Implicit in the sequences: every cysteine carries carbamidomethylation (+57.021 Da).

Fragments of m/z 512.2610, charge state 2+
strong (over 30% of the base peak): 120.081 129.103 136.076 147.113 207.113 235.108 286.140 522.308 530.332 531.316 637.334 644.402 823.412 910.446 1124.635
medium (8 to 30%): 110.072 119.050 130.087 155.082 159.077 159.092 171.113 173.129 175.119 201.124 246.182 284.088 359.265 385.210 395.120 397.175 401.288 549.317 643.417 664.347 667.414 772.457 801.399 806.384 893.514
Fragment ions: {"y1 +R": 175.119, "y4 +FSL": 522.308, "y5 +D": 637.334, "y6 +W": 823.412, "y7 +S": 910.446, "b2 +LS": 201.124, "y6-NH3": 806.384, "a2": 173.129, "immonium F": 120.081, "immonium W": 159.092}
Candidate: LSWDFSLR
Conf.: fairly confident
Could also be: n/a
Monoisotopic mass: 1022.5185 Da | Error: -10.8 ppm | Taxon: Sordaria macrospora | Observed mass: 1022.507 Da | Order not shown by the fragments: F5-L7

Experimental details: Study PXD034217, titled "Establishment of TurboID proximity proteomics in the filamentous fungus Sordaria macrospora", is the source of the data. The sample under study is from Sordaria macrospora. Experimental condition: material: mycelium; medium: Sordaria Westergaard's medium with 50 nM biotin and 40 mg/L arginine; time: 4 days growth; treatment: biotin boost 10 µM, 30 min; extract: biotin affinity purification (Strep-Tactin). Digestion: trypsin. For these measurements the instrument was Q Exactive HF. Processing: isotope clusters collapsed and converted to charge 1; other peaks left as measured.